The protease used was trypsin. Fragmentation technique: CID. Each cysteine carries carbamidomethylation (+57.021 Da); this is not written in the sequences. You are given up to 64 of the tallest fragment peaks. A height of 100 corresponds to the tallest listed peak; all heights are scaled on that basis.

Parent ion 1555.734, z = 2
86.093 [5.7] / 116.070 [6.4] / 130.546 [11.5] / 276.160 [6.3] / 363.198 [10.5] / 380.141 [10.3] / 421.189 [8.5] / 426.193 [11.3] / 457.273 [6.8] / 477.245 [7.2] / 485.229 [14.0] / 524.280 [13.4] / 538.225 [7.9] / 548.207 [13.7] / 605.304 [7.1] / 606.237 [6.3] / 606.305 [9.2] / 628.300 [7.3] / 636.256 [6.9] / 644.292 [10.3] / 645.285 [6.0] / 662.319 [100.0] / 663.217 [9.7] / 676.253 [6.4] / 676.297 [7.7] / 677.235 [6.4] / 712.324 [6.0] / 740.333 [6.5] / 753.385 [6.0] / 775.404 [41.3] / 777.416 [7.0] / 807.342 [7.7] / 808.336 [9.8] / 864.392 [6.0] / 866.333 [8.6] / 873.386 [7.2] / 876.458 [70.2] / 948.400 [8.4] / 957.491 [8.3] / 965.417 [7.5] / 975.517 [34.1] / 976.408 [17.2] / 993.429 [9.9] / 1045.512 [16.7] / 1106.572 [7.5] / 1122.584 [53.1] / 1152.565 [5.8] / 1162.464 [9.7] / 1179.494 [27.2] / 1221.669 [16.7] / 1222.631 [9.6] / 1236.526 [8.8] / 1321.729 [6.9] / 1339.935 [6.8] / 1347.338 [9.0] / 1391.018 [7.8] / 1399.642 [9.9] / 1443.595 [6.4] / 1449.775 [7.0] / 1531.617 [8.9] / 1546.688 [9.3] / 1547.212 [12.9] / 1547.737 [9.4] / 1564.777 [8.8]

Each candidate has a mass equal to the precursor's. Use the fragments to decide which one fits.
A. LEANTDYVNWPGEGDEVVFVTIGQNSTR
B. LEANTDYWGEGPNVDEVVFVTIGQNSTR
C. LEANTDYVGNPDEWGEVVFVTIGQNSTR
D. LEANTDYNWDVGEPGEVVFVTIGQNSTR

Candidate B. b and y ions matched to peaks: 15 for A, 18 for B, 13 for C and 13 for D.

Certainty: confident, 99%
What each peak is:
* 86.093 = imm L/I
* 363.198 = y3
* 477.245 = y4
* 605.304 = y5
* 644.292 = b6
* 645.285 = y6-NH3
* 662.319 = y6
* 775.404 = y7
* 807.342 = b7
* 876.458 = y8
* 957.491 = y18-H2O 2+
* 975.517 = y9
* 976.408 = b8-NH3
* 993.429 = b8
* 1122.584 = y10
* 1152.565 = y21 2+
* 1162.464 = b10-NH3
* 1179.494 = b10
* 1221.669 = y11
* 1236.526 = b11
* 1449.775 = y13
* 1546.688 = b14
* 1547.212 = precursor-NH3 2+
* 1564.777 = y14